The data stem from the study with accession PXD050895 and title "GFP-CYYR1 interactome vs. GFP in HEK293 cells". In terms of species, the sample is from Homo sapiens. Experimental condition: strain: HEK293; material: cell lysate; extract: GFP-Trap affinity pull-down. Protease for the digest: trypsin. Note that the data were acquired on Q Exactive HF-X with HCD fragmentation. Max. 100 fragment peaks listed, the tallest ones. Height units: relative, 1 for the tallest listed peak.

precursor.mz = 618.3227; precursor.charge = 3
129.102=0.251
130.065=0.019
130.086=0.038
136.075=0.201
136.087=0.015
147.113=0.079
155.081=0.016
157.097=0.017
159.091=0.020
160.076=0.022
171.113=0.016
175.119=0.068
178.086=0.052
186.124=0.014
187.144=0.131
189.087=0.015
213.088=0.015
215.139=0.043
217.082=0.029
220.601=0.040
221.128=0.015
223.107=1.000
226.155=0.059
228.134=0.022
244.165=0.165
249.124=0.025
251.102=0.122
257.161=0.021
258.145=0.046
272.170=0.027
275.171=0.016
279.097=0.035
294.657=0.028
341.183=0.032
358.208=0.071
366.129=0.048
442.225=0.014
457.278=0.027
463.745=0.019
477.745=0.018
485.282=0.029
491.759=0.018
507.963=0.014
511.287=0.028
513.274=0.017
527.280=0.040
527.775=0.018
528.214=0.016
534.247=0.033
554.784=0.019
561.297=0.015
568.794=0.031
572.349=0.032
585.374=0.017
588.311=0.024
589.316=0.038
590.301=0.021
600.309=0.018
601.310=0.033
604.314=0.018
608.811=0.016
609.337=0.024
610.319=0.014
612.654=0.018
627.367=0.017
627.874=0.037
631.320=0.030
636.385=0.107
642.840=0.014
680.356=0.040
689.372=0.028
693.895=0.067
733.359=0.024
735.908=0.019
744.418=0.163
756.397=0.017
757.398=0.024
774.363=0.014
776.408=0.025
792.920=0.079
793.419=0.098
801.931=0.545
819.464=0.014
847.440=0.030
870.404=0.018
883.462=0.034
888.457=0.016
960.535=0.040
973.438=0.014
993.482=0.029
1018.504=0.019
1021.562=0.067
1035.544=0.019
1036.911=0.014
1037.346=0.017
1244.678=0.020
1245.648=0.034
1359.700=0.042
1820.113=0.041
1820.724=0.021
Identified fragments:
223.107: a2+
801.931: y14++
129.102: y1-H2O+
136.075: immonium Y
244.165: y2+
744.418: y13++
251.102: b2+
636.385: y11++
793.419: y14-NH3++
147.113: y1+
792.920: y14-H2O++
358.208: y3+
693.895: y12++
226.155: y2-H2O+
366.129: b3+
130.086: y1-NH3+
627.874: y11-NH3++
279.097: int. YD
883.462: y15++
572.349: y10++
341.183: y3-NH3+
217.082: int. DT
457.278: y4+
735.908: y13-NH3++
585.374: y5+
189.087: int. DT-CO
Proposed peptide: SYDTDQGRVFVKVNPK
Confidence: 99%
Also possible: none close
Elemental formula: C82H129N23O26
Monoisotopic mass: 1851.9479 Da
Precursor error: -0.9 ppm
Matched intensity: 64%
Source protein: Ketosamine-3-kinase (FN3KRP, Q9HA64)
Position in protein: 30-45
Organism: Homo sapiens
Order taken from the database: G7-V11